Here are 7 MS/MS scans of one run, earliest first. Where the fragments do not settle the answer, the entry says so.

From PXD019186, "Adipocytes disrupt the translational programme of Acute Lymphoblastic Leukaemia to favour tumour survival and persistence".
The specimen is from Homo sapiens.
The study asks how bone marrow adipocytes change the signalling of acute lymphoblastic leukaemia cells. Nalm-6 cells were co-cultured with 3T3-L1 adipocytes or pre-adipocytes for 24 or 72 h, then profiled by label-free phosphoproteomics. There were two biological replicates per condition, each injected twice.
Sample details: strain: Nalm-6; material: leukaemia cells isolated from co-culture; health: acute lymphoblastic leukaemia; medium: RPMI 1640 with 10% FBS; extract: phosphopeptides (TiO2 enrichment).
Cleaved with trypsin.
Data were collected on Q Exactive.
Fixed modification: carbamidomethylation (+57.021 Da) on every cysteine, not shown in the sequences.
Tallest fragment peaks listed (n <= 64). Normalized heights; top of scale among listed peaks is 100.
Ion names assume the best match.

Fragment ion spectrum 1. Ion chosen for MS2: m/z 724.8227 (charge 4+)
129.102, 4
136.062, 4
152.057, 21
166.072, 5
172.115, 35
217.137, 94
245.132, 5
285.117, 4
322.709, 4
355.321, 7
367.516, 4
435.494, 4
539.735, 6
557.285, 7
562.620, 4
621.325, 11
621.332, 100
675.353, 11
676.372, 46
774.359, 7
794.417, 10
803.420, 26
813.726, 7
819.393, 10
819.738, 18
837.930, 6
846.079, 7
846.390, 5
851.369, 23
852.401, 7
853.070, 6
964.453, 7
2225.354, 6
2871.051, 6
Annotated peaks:
- 621.33: y(11)++
- 852.40: y(15)++
- 245.13: b(2)+
- 129.10: y(1)-H2O+
- 803.42: y(15)-H3PO4++
- 217.14: a(2)+
Assignment: MITNSLNHDS[Phospho]PPST[Phospho]PPRRPDTSTSK
Reliability: 0.30
Other contenders: MITNSLNHDS[Phospho]PPS[Phospho]TPPRRPDTSTSK (confidence 0.10); MITNS[Phospho]LNHDSPPST[Phospho]PPRRPDTSTSK (confidence 0.10); MIT[Phospho]NSLNHDSPPST[Phospho]PPRRPDTSTSK (confidence 0.05)
The site of the modification is ambiguous.

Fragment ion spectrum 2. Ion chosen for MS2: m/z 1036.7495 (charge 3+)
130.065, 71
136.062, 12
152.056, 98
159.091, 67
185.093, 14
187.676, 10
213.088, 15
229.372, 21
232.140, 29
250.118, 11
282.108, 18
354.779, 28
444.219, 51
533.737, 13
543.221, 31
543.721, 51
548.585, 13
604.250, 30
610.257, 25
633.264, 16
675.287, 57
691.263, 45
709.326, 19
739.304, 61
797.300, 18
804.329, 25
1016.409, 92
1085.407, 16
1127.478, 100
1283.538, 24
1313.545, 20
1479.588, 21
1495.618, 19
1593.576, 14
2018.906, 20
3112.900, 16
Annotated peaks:
- 232.14: y(2)+
- 444.22: y(4)+
- 604.25: y(5)+
- 675.29: y(6)+
- 804.33: y(7)+
- 1016.41: y(9)+
- 691.26: y(12)++
- 1593.58: y(14)+
- 797.30: y(14)++
- 610.26: b(6)+
- 709.33: b(7)+
- 1127.48: b(11)+
- 1313.55: b(12)+
- 543.22: y(10)-H3PO4++
- 1283.54: y(12)-H3PO4+
- 1495.62: y(14)-H3PO4+
- 185.09: internal-PD-CO
- 213.09: internal-PD
- 159.09: immonium W
Assignment: ENATGHVESMAWTTPDPTS[Phospho]PDEACPDGR
Reliability: 0.90
Modifications: phosphorylation on S19

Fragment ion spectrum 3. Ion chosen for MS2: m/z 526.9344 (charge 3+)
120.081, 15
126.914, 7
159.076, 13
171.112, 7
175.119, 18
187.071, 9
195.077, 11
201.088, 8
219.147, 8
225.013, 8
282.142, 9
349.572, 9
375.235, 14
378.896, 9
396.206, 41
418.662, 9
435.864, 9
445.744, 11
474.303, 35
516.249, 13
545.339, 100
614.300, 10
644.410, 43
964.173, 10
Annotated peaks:
- 175.12: y(1)+
- 375.24: y(3)+
- 474.30: y(4)+
- 545.34: y(5)+
- 644.41: y(6)+
- 282.14: b(3)-NH3+
- 171.11: internal-GL
- 201.09: internal-AE
Assignment: QGLAETAS[Phospho]PVAVSLR
Reliability: 0.80
Other contenders: QGLAET[Phospho]ASPVAVSLR (confidence 0.10)
The site of the modification is ambiguous.

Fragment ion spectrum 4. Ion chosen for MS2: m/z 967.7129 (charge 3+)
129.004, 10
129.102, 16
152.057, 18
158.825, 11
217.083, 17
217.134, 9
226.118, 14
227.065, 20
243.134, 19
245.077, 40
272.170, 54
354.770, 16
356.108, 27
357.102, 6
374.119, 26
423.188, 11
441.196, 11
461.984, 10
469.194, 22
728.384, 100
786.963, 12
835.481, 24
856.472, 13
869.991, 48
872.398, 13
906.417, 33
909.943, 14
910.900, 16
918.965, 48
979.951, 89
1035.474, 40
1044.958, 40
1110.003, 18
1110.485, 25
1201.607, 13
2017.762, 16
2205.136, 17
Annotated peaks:
- 272.17: y(2)+
- 728.38: y(6)+
- 856.47: y(7)+
- 1201.61: y(10)+
- 245.08: b(2)+
- 374.12: b(3)+
- 227.07: b(2)-H2O+
- 356.11: b(3)-H2O+
- 469.19: b(4)-H2O+
- 217.08: a(2)+
Assignment: EDELMEFS[Phospho]DLES[Phospho]DSEEKPCAKPR
Reliability: 0.75
Other contenders: EDELMEFSDLES[Phospho]DS[Phospho]EEKPCAKPR (confidence 0.10); EDELMEFS[Phospho]DLESDS[Phospho]EEKPCAKPR (confidence 0.05)
The site of the modification is ambiguous.

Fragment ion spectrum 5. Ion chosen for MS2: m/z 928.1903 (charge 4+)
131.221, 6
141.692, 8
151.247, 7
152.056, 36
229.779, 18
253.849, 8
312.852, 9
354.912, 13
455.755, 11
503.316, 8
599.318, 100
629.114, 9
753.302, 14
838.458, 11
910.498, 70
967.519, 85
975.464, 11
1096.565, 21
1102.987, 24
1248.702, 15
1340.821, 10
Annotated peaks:
- 599.32: y(5)+
- 910.50: y(8)+
- 455.76: y(8)++
- 967.52: y(9)+
- 1096.57: y(10)+
- 753.30: b(6)+
- 1102.99: b(20)-H3PO4++
Assignment: SCLS[Phospho]PKPPQGQEQQGQEDEVVLVEGPTLPETPR
Reliability: 0.35
Other contenders: S[Phospho]CLSPKPPQGQEQQGQEDEVVLVEGPTLPETPR (confidence 0.20)
The site of the modification is ambiguous.

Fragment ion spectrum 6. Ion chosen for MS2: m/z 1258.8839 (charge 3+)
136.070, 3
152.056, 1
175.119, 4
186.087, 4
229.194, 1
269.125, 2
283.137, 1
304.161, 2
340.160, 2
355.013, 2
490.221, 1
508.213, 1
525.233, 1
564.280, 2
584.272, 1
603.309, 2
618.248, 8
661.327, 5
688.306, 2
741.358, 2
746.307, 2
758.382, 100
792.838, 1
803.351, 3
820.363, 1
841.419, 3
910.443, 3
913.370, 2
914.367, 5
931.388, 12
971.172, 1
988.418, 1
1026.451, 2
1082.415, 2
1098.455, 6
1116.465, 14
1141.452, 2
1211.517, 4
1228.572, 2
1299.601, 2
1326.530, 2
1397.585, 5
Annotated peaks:
- 175.12: y(1)+
- 304.16: y(2)+
- 564.28: y(4)+
- 661.33: y(5)+
- 758.38: y(6)+
- 1211.52: y(10)+
- 186.09: b(2)+
- 283.14: b(3)+
- 340.16: b(4)+
- 525.23: b(6)+
- 688.31: b(7)+
- 931.39: b(10)+
- 988.42: b(11)+
- 1116.47: b(12)+
- 741.36: y(6)-NH3+
- 841.42: y(7)-H3PO4+
- 803.35: y(15)-H2O++
- 508.21: b(6)-NH3+
- 913.37: b(10)-H2O+
- 914.37: b(10)-NH3+
- 1098.46: b(12)-H2O+
- 269.13: internal-PGN
- 584.27: internal-PPPYE
- 603.31: internal-PSAAYL
- 618.25: internal-PGNAYD
Assignment: GQPGNAYDGAGQPSAAYLSMSQGAVANANST[Phospho]PPPYER
Reliability: 0.70
Other contenders: GQPGNAYDGAGQPSAAYLSMSQGAVANANS[Phospho]TPPPYER (confidence 0.15)
The site of the modification is ambiguous.

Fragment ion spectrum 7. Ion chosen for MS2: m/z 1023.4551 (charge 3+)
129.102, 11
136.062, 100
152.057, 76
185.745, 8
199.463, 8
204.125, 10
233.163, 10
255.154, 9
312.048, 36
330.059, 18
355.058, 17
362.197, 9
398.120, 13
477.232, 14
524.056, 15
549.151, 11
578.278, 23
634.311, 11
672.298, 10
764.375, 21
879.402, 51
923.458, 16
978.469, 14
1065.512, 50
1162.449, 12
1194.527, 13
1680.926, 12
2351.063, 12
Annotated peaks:
- 362.20: y(3)+
- 477.23: y(4)+
- 578.28: y(5)+
- 764.38: y(7)+
- 879.40: y(8)+
- 978.47: y(9)+
- 1065.51: y(10)+
- 1194.53: y(11)+
- 634.31: b(6)+
- 129.10: y(1)-H2O+
- 233.16: a(2)+
Assignment: LFSGTQIS[Phospho]TIAESEDSQESVDSVTDSQK
Reliability: 0.30
Other contenders: LFSGTQISTIAES[Phospho]EDSQESVDSVTDSQK (confidence 0.20); LFSGTQISTIAESEDS[Phospho]QESVDSVTDSQK (confidence 0.15); LFSGTQIST[Phospho]IAESEDSQESVDSVTDSQK (confidence 0.10)
The site of the modification is ambiguous.